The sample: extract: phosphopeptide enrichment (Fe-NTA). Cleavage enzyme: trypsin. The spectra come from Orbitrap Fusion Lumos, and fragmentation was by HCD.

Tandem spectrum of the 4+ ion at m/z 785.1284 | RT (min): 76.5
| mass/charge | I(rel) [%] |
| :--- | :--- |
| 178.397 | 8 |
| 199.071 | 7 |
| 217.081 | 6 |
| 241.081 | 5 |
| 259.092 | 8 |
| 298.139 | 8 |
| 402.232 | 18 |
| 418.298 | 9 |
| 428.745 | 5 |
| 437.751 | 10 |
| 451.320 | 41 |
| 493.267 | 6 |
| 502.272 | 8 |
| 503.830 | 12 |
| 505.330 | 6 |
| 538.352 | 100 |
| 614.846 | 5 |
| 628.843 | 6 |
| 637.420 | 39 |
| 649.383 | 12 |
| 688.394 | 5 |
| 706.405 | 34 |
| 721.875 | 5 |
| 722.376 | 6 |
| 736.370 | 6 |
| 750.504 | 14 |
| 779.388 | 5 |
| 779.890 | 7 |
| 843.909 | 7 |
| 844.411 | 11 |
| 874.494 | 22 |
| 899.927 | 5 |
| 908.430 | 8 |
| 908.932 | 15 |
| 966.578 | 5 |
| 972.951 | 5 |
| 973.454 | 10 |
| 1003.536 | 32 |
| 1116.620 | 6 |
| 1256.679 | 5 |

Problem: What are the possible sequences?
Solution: [+304.2071]-LSGSGPAELS[+79.9663]AGEDEEEESELVSK[+304.2071]
Posterior probability: 99%

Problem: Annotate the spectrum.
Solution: y2 = 538.352, y1 = 451.320, y3 = 637.420, b5 = 706.405, b8 = 1003.536, b7 = 874.494, y4 = 750.504, b4 = 649.383, b1 = 418.298, internal PAE = 298.139, internal EE = 259.092, internal ES-H2O = 199.071, internal ES = 217.081, b2 = 505.330, b9 = 1116.620, internal EE-H2O = 241.081, y6 = 966.578, b11-H3PO4 = 1256.679, b5-H2O = 688.394